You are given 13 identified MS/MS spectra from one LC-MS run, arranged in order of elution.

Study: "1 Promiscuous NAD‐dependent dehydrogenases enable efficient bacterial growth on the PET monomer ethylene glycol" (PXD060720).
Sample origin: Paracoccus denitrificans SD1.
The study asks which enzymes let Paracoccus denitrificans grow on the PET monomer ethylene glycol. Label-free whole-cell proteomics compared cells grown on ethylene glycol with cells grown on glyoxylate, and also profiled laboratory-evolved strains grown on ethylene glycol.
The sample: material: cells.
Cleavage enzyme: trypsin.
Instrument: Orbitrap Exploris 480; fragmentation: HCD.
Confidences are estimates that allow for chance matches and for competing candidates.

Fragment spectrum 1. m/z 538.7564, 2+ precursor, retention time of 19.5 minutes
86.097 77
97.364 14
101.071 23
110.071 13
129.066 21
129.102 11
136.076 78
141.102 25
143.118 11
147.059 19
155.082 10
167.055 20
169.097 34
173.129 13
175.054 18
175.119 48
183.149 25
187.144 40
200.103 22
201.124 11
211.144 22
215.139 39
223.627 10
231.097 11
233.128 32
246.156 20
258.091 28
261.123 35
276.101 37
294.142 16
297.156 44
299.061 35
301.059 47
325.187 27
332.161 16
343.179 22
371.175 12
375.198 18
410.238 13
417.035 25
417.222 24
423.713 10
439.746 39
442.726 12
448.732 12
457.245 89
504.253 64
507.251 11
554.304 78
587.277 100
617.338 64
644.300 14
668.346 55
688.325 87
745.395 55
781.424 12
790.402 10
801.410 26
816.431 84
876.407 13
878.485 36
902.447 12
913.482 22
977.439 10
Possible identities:
1) CATITPDEAR	fairly confident, 90%
Fragment assignments:
  688.325 y6
  86.097 L/I immonium
  175.119 y1
  276.101 b3
  258.091 b3-H2O
  801.410 y7
  246.156 y2
  147.059 a2
  375.198 y3
  175.054 b2
  294.142 y5++
  371.175 b4-H2O
  442.726 y8-H2O++
Probable co-eluting peptide: YPAQLSGGQR (2+), giving b2 261.123, b3 332.161, y4 417.222, y5 504.253, y6 617.338, y7 745.395, y8 816.431, y9 913.482

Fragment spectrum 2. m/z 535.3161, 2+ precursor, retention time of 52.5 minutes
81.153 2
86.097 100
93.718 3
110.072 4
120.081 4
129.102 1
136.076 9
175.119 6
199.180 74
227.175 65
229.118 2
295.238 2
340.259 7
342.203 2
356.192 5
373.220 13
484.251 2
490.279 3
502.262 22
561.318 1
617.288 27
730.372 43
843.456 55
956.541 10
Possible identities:
1) ILILDEPTR	fairly confident, 90%
2) IILIDEPTR	doubtful, 5%
The I/L forms fit the peaks equally well.
Molecular formula: C48H84N12O15 | Error: -0.2 ppm | Backbone bonds with an ion: 7 of 8
Fragment assignments (top candidate):
  86.097 L/I immonium
  199.180 a2
  227.175 b2
  843.456 y7
  730.372 y6
  617.288 y5
  502.262 y4
  373.220 y3
  956.541 y8
  340.259 b3
  175.119 y1
  356.192 y3-NH3
  484.251 y4-H2O
  342.203 int ILD
  229.118 int LD

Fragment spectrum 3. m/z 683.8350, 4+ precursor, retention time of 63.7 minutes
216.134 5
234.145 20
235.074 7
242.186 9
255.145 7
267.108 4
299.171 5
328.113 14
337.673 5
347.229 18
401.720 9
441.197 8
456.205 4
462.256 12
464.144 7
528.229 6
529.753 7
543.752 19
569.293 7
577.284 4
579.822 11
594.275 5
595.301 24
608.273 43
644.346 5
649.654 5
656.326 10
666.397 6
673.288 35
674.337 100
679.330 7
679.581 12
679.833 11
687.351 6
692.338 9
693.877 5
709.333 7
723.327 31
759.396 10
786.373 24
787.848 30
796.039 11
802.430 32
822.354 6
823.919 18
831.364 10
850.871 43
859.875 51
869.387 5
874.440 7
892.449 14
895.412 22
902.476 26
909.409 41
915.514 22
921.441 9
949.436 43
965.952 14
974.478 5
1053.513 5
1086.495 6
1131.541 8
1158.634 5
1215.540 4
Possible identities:
1) TREGNDLYHEMVESGVIKPDDLSK	confident, 99%
Molecular formula: C116H186N32O42S | Error: -0.5 ppm | Backbone bonds with an ion: 17 of 23
Fragment assignments:
  674.337 y6
  859.875 b15++
  608.273 b10++
  949.436 b8
  850.871 b15-H2O++
  909.409 b16++
  673.288 b6
  802.430 y7
  723.327 b12++
  787.848 b13++
  595.301 y16+++
  786.373 b7
  915.514 y8
  234.145 y2
  543.752 b9++
  823.919 y15++
  347.229 y3
  965.952 b17++
  328.113 int PDD
  892.449 y16++
  679.581 precursor-NH3++++
  462.256 y4
  796.039 b21+++
  579.822 y11++
  679.833 precursor-NH3++++ isotope
  759.396 y14++
  656.326 y6-H2O
  831.364 b14++
  242.186 int IK
  401.720 y7++
  921.441 a8
  441.197 int PDDL
  679.330 precursor-H2O++++
  687.351 y18+++
  528.229 int PDDLS
  822.354 b14-H2O++
  1086.495 b9
  1158.634 y11
  644.346 y12++
  216.134 y2-H2O
  337.673 y6++
  693.877 y13++
  649.654 y17+++
  267.108 int HE
  456.205 int KPDD
  1215.540 b10
  577.284 y5

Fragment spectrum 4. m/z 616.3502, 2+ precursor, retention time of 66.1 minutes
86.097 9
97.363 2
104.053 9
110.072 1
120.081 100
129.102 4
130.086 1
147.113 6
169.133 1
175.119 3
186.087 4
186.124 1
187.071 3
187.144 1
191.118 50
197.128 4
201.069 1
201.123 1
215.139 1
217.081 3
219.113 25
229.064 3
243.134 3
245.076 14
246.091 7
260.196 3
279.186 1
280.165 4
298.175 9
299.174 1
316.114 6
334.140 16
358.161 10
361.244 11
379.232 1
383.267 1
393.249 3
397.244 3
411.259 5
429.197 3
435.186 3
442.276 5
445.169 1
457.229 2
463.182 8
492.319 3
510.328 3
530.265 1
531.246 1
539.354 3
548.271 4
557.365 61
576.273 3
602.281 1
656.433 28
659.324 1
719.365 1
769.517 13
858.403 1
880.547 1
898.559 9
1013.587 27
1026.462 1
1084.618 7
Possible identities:
1) FADEIVPVTIK	confident, 99%
Molecular formula: C58H94N12O17 | Error: -0.1 ppm | Backbone bonds with an ion: 9 of 10
Fragment assignments:
  120.081 F immonium
  557.365 y5
  191.118 a2
  656.433 y6
  1013.587 y9
  219.113 b2
  334.140 b3
  245.076 int DE
  769.517 y7
  361.244 y3
  358.161 int DEI
  86.097 L/I immonium
  298.175 int PVT
  898.559 y8
  463.182 b4
  1084.618 y10
  147.113 y1
  316.114 int ADE
  411.259 int PVTI
  129.102 y1-H2O
  280.165 int PVT-H2O
  197.128 int VP
  217.081 int DE-CO
  243.134 int EI
  435.186 a4
  397.244 int VPVT
  429.197 int ADEI
  187.071 int AD
  539.354 y5-H2O
  260.196 y2
  457.229 int DEIV
  169.133 int VP-CO
  130.086 y1-NH3
  880.547 y8-H2O
  279.186 y5++
  215.139 int TI
  445.169 b4-H2O
  187.144 int TI-CO
  201.123 int VT

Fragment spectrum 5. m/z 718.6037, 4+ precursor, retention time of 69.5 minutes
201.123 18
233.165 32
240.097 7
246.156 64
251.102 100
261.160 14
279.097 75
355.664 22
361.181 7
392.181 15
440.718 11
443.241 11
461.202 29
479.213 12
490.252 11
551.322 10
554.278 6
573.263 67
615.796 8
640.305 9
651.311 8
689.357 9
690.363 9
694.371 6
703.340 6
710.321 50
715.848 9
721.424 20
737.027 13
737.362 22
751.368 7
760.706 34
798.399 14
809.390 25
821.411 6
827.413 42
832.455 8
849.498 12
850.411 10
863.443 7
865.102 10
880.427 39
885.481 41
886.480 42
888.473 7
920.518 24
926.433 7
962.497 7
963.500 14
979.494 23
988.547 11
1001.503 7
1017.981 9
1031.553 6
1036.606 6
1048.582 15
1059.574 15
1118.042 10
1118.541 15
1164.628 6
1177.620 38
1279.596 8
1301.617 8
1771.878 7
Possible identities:
1) DYISIATTRPETMLGDGAVAVHPDDAR	confident, 99%
Molecular formula: C122H195N35O43S | Error: -0.4 ppm | Backbone bonds with an ion: 15 of 26
Fragment assignments:
  251.102 a2
  279.097 b2
  573.263 y5
  246.156 y2
  710.321 y6
  827.413 y24+++
  880.427 y8
  760.706 y22+++
  461.202 b4-H2O
  809.390 y7
  979.494 y9
  737.362 y21+++ isotope
  355.664 y6++
  201.123 int IS
  392.181 b3
  798.399 y23+++
  737.027 y21+++
  479.213 b4
  490.252 y9++
  440.718 y8++
  865.102 y25+++
  640.305 y13++
  1279.596 y13
  361.181 y3
  703.340 y20+++
  554.278 y11++

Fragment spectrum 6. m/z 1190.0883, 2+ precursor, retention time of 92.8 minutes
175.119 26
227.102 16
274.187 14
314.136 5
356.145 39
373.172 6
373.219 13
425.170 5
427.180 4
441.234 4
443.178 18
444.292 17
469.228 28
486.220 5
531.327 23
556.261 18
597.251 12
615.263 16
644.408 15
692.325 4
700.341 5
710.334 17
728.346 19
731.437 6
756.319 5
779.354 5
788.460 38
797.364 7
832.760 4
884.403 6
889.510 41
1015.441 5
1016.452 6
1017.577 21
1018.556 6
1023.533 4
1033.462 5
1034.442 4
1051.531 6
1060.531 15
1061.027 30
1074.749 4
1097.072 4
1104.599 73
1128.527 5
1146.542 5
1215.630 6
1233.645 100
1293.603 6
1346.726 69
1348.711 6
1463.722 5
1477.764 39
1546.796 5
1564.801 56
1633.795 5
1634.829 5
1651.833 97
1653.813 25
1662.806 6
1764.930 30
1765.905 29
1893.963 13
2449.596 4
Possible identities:
1) ATSPEELSSMIESQTGSLSGIVR	confident, 99%
Molecular formula: C98H167N27O39S | Error: -0.6 ppm | Backbone bonds with an ion: 18 of 22
Fragment assignments:
  1233.645 y12
  1651.833 y16
  1104.599 y11
  1346.726 y13
  1564.801 y15
  889.510 y9
  356.145 int PEE
  1477.764 y14
  788.460 y8
  1764.930 y17
  1061.027 y20++ isotope
  469.228 int PEEL
  175.119 y1
  531.327 y5
  1017.577 y10
  728.346 b7
  556.261 int PEELS
  443.178 int SPEE
  710.334 b7-H2O
  444.292 y4
  227.102 int PE
  615.263 b6
  1060.531 y20++
  644.408 y6
  274.187 y2
  1893.963 y18
  597.251 b6-H2O
  797.364 b8-H2O
  1051.531 y20-H2O++
  731.437 y7
  1016.452 b10-H2O isotope
  884.403 b9-H2O
  1215.630 y12-H2O
  1015.441 b10-H2O
  1146.542 b11
  1033.462 b10
  486.220 b5
  1546.796 y15-H2O
  314.136 int SPE
  1128.527 b11-H2O
Probable co-eluting peptide: EAAIDAFAQGLADYNLTQDPTR (2+), giving y3 373.219, y11 1293.603, y13 1463.722, y15 1662.806

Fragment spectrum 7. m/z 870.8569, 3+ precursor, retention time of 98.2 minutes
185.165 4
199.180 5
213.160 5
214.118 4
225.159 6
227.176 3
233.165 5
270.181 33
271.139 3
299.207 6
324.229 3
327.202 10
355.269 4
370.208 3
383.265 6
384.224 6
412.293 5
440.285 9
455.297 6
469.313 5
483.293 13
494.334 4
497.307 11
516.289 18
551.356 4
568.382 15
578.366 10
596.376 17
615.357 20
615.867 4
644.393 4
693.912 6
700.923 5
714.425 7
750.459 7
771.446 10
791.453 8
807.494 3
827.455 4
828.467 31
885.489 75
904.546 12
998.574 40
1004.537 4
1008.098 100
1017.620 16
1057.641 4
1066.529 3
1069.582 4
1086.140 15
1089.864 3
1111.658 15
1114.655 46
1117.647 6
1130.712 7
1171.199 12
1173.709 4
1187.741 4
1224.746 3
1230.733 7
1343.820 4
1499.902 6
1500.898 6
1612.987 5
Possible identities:
1) GVLLGGVPGVRPANVLIIGGGVVGAAAAR	confident, 99%
Molecular formula: C117H204N36O31 | Error: -0.2 ppm | Backbone bonds with an ion: 15 of 28
Fragment assignments:
  1008.098 y22++
  885.489 y11
  1114.655 y25++
  998.574 y12
  270.181 b3
  828.467 y10
  615.357 y7
  516.289 y6
  596.376 b7
  1111.658 y13
  568.382 a7
  1086.140 y24++
  1171.199 y26++
  497.307 b6
  771.446 y9
  327.202 int NVL
  578.366 b7-H2O
  440.285 b5
  714.425 y8
  383.265 b4
  1500.898 b16 isotope
  1499.902 b16
  693.912 b15++
  199.180 int LL-CO
  469.313 a6
  1612.987 b17
  213.160 int VL
  412.293 a5
  214.118 int NV
  355.269 a4
  185.165 int VL-CO
  1173.709 b13
  227.176 int LL
  271.139 int GGGV
  1224.746 y14

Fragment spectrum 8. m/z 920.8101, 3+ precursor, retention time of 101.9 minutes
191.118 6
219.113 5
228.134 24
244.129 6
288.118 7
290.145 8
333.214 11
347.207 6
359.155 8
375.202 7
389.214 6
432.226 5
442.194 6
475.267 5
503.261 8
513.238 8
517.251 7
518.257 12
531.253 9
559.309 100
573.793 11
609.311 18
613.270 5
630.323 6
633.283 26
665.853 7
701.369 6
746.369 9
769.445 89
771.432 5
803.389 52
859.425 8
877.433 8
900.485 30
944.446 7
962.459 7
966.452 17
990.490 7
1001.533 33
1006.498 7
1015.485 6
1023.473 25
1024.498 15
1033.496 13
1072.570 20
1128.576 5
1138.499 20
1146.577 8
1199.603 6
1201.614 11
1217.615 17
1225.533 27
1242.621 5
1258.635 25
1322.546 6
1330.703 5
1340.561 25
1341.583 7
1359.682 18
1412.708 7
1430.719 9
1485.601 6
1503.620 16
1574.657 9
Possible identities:
1) GVAFGADSGTVALALATGEATMPIPESVK	confident, 99%
Molecular formula: C121H198N30O41S | Error: +1.2 ppm | Backbone bonds with an ion: 18 of 28
Fragment assignments:
  559.309 y5
  769.445 y7
  1001.533 y9
  900.485 y8
  1258.635 y12
  228.134 b3
  1072.570 y10
  1359.682 y13
  1217.615 b14
  1033.496 b12
  333.214 y3
  1201.614 y11
  1430.719 y14
  1146.577 b13
  503.261 b6
  359.155 int ATGE
  375.202 b4
  1412.708 y14-H2O
  944.446 b11-H2O
  962.459 b11
  288.118 int TGE
  1199.603 b14-H2O
  1015.485 b12-H2O
  347.207 a4
  191.118 int AF-CO
  219.113 int AF
  475.267 a6
  1128.576 b13-H2O
  1330.703 b15
  432.226 b5

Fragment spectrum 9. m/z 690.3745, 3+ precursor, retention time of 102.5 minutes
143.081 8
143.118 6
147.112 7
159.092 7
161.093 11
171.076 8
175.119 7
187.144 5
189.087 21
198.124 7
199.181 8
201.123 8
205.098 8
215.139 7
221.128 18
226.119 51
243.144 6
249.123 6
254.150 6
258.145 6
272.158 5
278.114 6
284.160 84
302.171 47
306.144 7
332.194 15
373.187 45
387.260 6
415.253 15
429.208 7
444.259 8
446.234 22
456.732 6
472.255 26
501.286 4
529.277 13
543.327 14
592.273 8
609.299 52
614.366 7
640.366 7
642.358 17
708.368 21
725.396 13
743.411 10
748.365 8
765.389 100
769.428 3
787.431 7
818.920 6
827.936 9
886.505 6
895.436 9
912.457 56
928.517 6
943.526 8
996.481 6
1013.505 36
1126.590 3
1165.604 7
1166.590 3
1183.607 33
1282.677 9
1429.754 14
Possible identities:
1) STILPQFVGLTFGVYNGQK	confident, 99%
Molecular formula: C97H149N23O27 | Error: +1.1 ppm | Backbone bonds with an ion: 15 of 18
Fragment assignments:
  765.389 y7
  284.160 b3-H2O
  912.457 y8
  609.299 y5
  226.119 int PQ
  302.171 b3
  373.187 int PQF
  1013.505 y9
  1183.607 y11
  472.255 int PQFV
  446.234 y4
  708.368 y6
  189.087 b2
  221.128 int TF-CO
  642.358 int PQFVGL
  332.194 y3
  415.253 b4
  1429.754 y13
  529.277 int PQFVG
  161.093 a2
  827.936 y15++
  1282.677 y12
  895.436 y8-NH3
  205.098 int FG
  748.365 y7-NH3
  171.076 b2-H2O
  592.273 y5-NH3
  943.526 b9
  147.112 y1
  198.124 int PQ-CO
  1165.604 y11-H2O
  640.366 b6
  787.431 b7
  429.208 y4-NH3
  215.139 int TI
  306.144 int TFG
  996.481 y9-NH3
  254.150 int GLT-H2O
  278.114 int YN
  886.505 b8
  258.145 y2-NH3
  387.260 a4
  456.732 y8++
  249.123 int TF
  818.920 y15-H2O++
  272.158 int GLT
  187.144 int TI-CO
  769.428 b7-H2O
  1126.590 y10
  1166.590 y11-NH3

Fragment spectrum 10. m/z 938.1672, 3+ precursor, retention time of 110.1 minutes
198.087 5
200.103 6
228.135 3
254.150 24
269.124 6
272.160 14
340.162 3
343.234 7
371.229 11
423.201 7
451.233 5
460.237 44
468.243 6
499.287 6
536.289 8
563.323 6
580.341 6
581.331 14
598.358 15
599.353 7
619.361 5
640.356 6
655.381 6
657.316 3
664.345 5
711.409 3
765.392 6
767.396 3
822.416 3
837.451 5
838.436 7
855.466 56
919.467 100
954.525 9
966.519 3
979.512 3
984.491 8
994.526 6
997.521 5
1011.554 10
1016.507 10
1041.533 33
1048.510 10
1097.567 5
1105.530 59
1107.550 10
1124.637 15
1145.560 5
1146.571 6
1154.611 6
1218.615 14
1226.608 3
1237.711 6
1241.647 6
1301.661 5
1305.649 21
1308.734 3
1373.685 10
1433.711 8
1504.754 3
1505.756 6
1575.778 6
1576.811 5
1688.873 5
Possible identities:
1) GTLVNIGEAVGIIAAQSIGEPGTQLTM[+15.9949]R	confident, 99%
Molecular formula: C120H206N34O41S | Error: -0.1 ppm | Backbone bonds with an ion: 21 of 27
Fragment assignments:
  919.467 y8
  1105.530 y10
  855.466 b9
  460.237 y8++
  1041.533 y10-CH4SO
  254.150 b3-H2O
  1305.649 y12
  598.358 b6
  1124.637 b12
  1218.615 y11
  272.160 b3
  581.331 b6-NH3
  371.229 b4
  1048.510 y9
  1011.554 b11
  954.525 b10
  1433.711 y13
  536.289 y4
  838.436 b9-NH3
  343.234 a4
  423.201 y3
  200.103 int AQ
  468.243 b5-NH3
  765.392 y6
  1241.647 y12-CH4SO
  1154.611 y11-CH4SO
  1237.711 b13
  994.526 b11-NH3
  580.341 b6-H2O
  655.381 b7
  1575.778 y15
  451.233 y8-H2O++
  1688.873 y16
  664.345 y5
  837.451 b9-H2O
  979.512 y19++
  228.135 int NI
  1504.754 y14
  767.396 b8-NH3
  822.416 y7

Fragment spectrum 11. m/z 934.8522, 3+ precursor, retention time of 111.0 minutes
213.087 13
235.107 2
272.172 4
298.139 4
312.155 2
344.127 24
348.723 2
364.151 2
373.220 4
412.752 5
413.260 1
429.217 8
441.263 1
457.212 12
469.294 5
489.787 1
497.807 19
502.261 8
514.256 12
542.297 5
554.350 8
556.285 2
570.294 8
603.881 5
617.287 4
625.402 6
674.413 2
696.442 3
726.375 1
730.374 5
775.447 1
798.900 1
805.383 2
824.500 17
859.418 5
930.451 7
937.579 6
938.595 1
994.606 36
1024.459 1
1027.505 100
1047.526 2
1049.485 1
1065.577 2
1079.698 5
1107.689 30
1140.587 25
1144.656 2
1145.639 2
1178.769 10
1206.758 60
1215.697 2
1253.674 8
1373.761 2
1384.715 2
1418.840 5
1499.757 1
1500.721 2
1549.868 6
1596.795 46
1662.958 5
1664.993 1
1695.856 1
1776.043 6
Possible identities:
1) RLELLAQIGIVPDMILPAEIDETPR	confident, 99%
Molecular formula: C125H212N32O38S | Error: -0.5 ppm | Backbone bonds with an ion: 19 of 24
Fragment assignments:
  1027.505 y9
  1206.758 b11
  1596.795 y14
  994.606 b9
  1107.689 b10
  1140.587 y10
  344.127 int PDM
  497.807 b9++
  824.500 b7
  213.087 int PD
  514.256 y9++
  457.212 y8-NH3++
  1178.769 a11
  570.294 int PDMIL
  1253.674 y11
  502.261 y4
  554.350 b10++
  930.451 y8
  625.402 b5
  1776.043 b16
  1549.868 b14
  937.579 b8
  730.374 y6
  1418.840 b13
  1079.698 a10
  859.418 y7
  412.752 b7++
  469.294 b8++
  603.881 b11++
  1662.958 b15
  617.287 y5
  298.139 int PAE
  272.172 y2
  373.220 y3
  696.442 b6
  1384.715 y12
  312.155 int VPD
  348.723 b6++
  1695.856 y15
  1499.757 y13
  798.900 y14++
  775.447 b14++

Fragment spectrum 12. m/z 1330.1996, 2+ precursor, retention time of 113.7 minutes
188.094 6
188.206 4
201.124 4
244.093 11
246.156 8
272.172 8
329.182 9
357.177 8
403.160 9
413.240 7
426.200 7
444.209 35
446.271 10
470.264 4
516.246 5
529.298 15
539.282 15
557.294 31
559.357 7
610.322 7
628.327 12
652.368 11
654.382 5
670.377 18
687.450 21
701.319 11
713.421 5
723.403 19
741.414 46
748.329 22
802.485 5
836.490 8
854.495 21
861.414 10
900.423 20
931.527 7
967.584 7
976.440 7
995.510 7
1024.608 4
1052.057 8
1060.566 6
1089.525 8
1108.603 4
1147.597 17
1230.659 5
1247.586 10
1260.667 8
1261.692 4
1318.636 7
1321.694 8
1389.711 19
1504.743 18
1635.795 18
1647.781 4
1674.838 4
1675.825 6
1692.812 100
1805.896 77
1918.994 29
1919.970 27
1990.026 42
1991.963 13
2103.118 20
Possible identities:
1) SLQDIIAILGMDELSEEDKLTVAR	confident, 99%
Molecular formula: C114H195N29O41S | Error: +2.3 ppm | Backbone bonds with an ion: 20 of 23
Fragment assignments:
  1692.812 y15
  1805.896 y16
  741.414 b7
  1990.026 y18
  444.209 b4
  557.294 b5
  1918.994 y17
  854.495 b8
  687.450 y6
  2103.118 y19
  723.403 b7-H2O
  1389.711 y12
  670.377 b6
  1635.795 y14
  1504.743 y13
  1147.597 y10
  529.298 a5
  539.282 b5-H2O
  244.093 int QD
  652.368 b6-H2O
  446.271 y4
  329.182 b3
  836.490 b8-H2O
  1052.057 y19++
  1260.667 y11
  357.177 int LQD
  1321.694 precursor-NH3++
  246.156 y2
  967.584 b9
  995.510 y18++
  559.357 y5
  413.240 int DIIA
  931.527 y8
  426.200 b4-H2O
  1060.566 y9
  713.421 a7
  802.485 y7
  1108.603 y20++
  201.124 b2
  1024.608 b10
  470.264 int LQDI

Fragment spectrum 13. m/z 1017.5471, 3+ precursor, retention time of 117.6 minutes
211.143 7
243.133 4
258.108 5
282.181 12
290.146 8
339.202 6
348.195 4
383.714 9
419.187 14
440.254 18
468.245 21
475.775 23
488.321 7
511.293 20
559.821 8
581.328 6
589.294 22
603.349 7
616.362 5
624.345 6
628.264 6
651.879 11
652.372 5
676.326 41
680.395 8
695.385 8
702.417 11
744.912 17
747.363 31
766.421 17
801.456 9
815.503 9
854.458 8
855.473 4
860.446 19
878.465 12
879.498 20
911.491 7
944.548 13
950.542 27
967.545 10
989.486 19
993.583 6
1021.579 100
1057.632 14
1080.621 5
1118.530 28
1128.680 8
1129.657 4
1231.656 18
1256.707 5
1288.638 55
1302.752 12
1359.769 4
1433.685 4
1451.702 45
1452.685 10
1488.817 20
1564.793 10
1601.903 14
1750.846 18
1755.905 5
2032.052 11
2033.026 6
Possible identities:
1) LGVNLDELLISQPDTGEQALEIVDTLVR	fairly confident, 90%
Molecular formula: C133H224N34O47 | Error: +0.4 ppm | Backbone bonds with an ion: 12 of 27
Fragment assignments:
  1057.632 y9
  944.548 y8
  878.465 y16++
  702.417 y6
  967.545 b9
  815.503 y7
  1128.680 y10
  854.458 b8
  488.321 y4
  603.349 y5
  1080.621 b10
  1256.707 y11
  1755.905 y16